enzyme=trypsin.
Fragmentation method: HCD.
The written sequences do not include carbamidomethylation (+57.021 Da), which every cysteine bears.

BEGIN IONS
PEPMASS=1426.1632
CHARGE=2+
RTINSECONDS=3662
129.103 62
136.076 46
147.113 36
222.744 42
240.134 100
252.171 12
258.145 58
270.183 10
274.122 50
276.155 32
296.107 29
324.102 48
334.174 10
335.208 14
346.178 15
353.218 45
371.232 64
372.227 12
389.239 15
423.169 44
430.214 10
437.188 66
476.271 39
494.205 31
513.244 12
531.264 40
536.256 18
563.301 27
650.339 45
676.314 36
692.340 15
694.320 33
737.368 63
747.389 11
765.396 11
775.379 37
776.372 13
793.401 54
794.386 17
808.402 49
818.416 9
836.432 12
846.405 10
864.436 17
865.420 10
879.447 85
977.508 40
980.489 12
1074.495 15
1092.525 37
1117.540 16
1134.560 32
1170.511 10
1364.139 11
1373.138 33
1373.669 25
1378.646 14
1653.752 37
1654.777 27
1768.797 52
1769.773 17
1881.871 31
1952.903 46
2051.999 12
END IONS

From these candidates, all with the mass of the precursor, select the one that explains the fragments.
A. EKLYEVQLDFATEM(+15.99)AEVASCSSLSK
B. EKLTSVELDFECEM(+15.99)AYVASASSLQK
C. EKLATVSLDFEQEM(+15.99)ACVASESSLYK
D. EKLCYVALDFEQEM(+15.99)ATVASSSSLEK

It is D, EKLCYVALDFEQEM(+15.99)ATVASSSSLEK. The counts of b and y ions that match are 3 for A, 3 for B, 3 for C and 16 for D.

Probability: 90%
Assigned peaks: 129.10 [y1-H2O+] | 136.08 [imm(Y)] | 147.11 [y1+] | 240.13 [b2-H2O+] | 258.15 [b2+] | 274.12 [int(LC)] | 276.16 [y2+] | 296.11 [int(CY-CO)] | 324.10 [int(CY)] | 334.17 [int(YVA)] | 353.22 [b3-H2O+] | 371.23 [b3+] | 389.24 [y3+] | 423.17 [int(CYV)] | 437.19 [int(LCY)] | 476.27 [y4+] | 494.21 [int(CYVA)] | 513.24 [b4-H2O+] | 531.26 [b4+] | 536.26 [int(LCYV)] | 563.30 [y5+] | 650.34 [y6+] | 676.31 [b5-H2O+] | 694.32 [b5+] | 737.37 [y7+] | 765.40 [a6+] | 775.38 [b6-H2O+] | 776.37 [b6-NH3+] | 793.40 [b6+] | 808.40 [y8+] | 836.43 [a7+] | 846.41 [b7-H2O+] | 864.44 [b7+] | 977.51 [b8+] | 1092.53 [b9+]